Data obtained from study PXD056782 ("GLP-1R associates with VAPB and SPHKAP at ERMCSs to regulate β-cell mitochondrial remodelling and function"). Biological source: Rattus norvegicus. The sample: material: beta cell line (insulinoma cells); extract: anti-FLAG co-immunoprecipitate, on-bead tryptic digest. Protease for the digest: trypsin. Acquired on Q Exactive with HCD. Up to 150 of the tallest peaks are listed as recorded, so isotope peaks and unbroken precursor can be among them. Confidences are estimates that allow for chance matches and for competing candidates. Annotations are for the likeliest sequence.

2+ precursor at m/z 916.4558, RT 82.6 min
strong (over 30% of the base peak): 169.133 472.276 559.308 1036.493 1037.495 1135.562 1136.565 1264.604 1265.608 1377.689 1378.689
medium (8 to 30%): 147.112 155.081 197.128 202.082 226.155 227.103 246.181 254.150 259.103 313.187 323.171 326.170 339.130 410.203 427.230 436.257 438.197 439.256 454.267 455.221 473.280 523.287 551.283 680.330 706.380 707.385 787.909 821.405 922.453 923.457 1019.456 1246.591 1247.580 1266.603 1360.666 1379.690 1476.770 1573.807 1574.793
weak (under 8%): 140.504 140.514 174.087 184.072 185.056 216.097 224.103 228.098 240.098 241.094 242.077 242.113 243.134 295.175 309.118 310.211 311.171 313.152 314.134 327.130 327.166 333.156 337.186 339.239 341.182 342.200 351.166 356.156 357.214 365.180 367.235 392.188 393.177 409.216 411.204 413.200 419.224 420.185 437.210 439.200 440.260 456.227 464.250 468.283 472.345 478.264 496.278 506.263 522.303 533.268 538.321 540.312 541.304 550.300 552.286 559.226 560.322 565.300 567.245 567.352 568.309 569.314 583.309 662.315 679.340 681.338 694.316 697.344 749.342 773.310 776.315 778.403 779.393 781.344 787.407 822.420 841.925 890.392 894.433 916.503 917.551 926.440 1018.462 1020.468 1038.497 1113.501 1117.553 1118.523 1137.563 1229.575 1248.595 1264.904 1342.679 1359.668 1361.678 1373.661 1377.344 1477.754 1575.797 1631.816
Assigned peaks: 147.112: y1 +K; 246.181: y2 +V; 472.276: y4 +PE; 559.308: y5 +S; 706.380: y6 +F; 821.405: y7 +D; 922.453: y8 +T; 1036.493: y9 +N; 1135.562: y10 +V; 1264.604: y11 +E; 1377.689: y12 +L; 1573.807: y14 +PV; 787.407: y14^2+; 202.082: b2 +NS; 259.103: b3 +G; 356.156: b4 +P; 455.221: b5 +V; 568.309: b6 +L; 697.344: b7 +E; 357.214: y3-18; 454.267: y4-18; 1117.553: y10-18; 1246.591: y11-18; 1359.668: y12-18; 1360.666: y12-17; 184.072: b2-18; 185.056: b2-17; 241.094: b3-18; 242.077: b3-17; 339.130: b4-17; 437.210: b5-18; 438.197: b5-17; 550.300: b6-18; 551.283: b6-17; 679.340: b7-18; 680.330: b7-17; 778.403: b8-18; 779.393: b8-17; 174.087: a2; 427.230: a5; 540.312: a6; 155.081: internal GP; 169.133: internal PV-28; 197.128: internal PV; 216.097: internal NT; 224.103: internal SGP-18; 227.103: internal PE; 242.113: internal SGP; 243.134: internal LE; 254.150: internal GPV; 310.211: internal PVL; 314.134: internal SPE; 326.170: internal PEV; 341.182: internal SGPV; 342.200: internal VLE; 367.235: internal GPVL; 413.200: internal SPEV; 439.256: internal PVLE; 538.321: internal PVLEV; 439.200: b5-17 isotope; 440.260: internal PVLE isotope; 456.227: b5 isotope; 473.280: y4 isotope; 552.286: b6-17 isotope; 569.314: b6 isotope; 681.338: b7-17 isotope; 707.385: y6 isotope; 923.457: y8 isotope; 1037.495: y9 isotope; 1038.497: y9 2nd isotope; 1136.565: y10 isotope; 1137.563: y10 2nd isotope; 1265.608: y11 isotope; 1266.603: y11 2nd isotope; 1361.678: y12-17 isotope; 1378.689: y12 isotope; 1379.690: y12 2nd isotope
Proposed peptide: NSGPVLEVNTDFSPEVK
Chance of being right: 0.99
Could also be: -
Precursor error: -1.6 ppm | Explained intensity: 78% | Backbone bonds with an ion: 14 of 16 | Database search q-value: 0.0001 | Order not shown by the fragments: N1-S2, P14-E15